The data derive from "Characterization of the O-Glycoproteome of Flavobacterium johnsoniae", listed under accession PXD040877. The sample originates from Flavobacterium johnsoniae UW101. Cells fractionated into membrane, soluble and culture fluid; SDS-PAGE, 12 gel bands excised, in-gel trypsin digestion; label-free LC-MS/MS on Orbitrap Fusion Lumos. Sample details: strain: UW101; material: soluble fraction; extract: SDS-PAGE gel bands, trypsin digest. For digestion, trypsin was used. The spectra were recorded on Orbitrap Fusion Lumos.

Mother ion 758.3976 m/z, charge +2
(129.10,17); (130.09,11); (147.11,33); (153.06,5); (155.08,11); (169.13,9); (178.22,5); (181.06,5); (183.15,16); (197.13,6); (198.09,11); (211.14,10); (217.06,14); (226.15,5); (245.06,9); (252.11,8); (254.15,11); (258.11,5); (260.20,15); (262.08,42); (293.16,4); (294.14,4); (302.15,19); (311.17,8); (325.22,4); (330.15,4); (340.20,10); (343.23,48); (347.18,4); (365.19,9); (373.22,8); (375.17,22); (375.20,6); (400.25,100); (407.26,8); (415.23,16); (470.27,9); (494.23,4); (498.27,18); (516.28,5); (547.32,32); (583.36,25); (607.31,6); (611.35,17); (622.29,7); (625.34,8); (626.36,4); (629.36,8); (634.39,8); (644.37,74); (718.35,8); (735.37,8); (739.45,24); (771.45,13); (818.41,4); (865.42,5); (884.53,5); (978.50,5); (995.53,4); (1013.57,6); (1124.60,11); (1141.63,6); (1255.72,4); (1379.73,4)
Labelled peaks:
147.11 y1 +K
260.20 y2 +L
407.26 y3 +F
634.39 y5 +NL
771.45 y6 +H
884.53 y7 +I
1013.57 y8 +E
1141.63 y9 +Q
262.08 b2 +M[Oxidation]N
375.17 b3 +I
129.10 y1-H2O
130.09 y1-NH3
1124.60 y9-NH3
198.09 b2-CH4SO
245.06 b2-NH3
311.17 b3-CH4SO
818.41 b7-CH4SO
365.19 IHN internal
375.20 NLF internal
494.23 EIHN internal
Likeliest peptide: M[Oxidation]NIQEIHNLFLK, probability 99%
Chemical formula: C68H110N18O19S | Explained intensity: 29% | Cleavages seen: 9 of 11 | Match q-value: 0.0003 | Taxon: Flavobacterium johnsoniae | Precursor neutral mass: 1514.781 Da